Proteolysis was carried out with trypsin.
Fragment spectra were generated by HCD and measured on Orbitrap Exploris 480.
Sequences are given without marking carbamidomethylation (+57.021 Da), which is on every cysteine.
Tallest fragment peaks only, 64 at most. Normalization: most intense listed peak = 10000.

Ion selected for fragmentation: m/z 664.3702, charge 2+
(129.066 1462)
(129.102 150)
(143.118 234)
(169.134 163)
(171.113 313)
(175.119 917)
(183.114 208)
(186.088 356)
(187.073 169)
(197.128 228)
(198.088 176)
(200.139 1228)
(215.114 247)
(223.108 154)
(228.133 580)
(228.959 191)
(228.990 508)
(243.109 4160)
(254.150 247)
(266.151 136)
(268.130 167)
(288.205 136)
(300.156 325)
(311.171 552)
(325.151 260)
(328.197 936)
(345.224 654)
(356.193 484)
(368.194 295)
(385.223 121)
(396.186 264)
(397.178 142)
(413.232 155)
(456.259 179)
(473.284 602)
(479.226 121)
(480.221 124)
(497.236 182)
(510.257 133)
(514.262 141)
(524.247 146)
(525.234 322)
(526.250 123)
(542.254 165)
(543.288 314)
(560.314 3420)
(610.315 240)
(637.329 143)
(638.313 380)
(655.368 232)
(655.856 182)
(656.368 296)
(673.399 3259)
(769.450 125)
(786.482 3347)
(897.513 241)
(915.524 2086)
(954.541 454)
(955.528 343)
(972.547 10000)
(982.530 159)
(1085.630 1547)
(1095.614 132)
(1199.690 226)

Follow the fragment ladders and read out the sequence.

At charge 2+, a precursor m/z of 664.3702 gives a neutral mass of 1326.726 Da.

y series, read from the C-terminus, beginning at water plus a proton (19.018):
y1 175.119: +156.101 = R
y2 288.205: +113.086 = L/I
y3 345.224: +57.019 = G
y4 473.284: +128.060 = Q
y5 560.314: +87.030 = S
y6 673.399: +113.085 = L/I
y7 786.482: +113.083 = L/I
y8 915.524: +129.042 = E
y9 972.547: +57.023 = G
y10 1085.630: +113.083 = L/I
Whole peptide (MH+) minus the last y ion: 242.10 = possibly N + Q

Stepping through the b ions from the N-terminus, beginning from a proton (1.007):
b(n) 129.066: +128.059 = possibly Q, or A + G
b(n) 243.109: +114.043 = N
b(n) 356.193: +113.084 = L/I
b(n) 542.254: +186.061 = possibly W, or A + D, or E + G

Putting the steps together: [128.059 Da]NLGELLSQGLR. This is not a full sequence. Leu and Ile weigh the same, so both are written L.

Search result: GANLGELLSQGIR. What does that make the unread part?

128.059: GA, 128.059 by calculation
Whole peptide: calculated 1326.726 Da, measured 1326.726.

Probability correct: 0.99
Fragment annotation:
972.55 y9
243.11 b3
560.31 y5
786.48 y7
673.40 y6
915.52 y8
1085.63 y10
129.07 b2
200.14 internal NL-CO
328.20 y3-NH3
175.12 y1
345.22 y3
473.28 y4
228.13 internal NL
356.19 b4
954.54 y9-H2O
638.31 b7-NH3
186.09 internal AN
955.53 y9-NH3
300.16 internal LGE
525.23 b6-NH3
543.29 y5-NH3
171.11 internal LG
656.37 y6-NH3
396.19 b5-NH3
215.11 a3
897.51 y8-H2O
143.12 internal LG-CO
655.37 precursor-H2O++
655.86 precursor-NH3++
456.26 y4-NH3
187.07 internal GE
542.25 b6
524.25 b6-H2O
637.33 b7-H2O
514.26 a6
288.21 y2
769.45 y7-NH3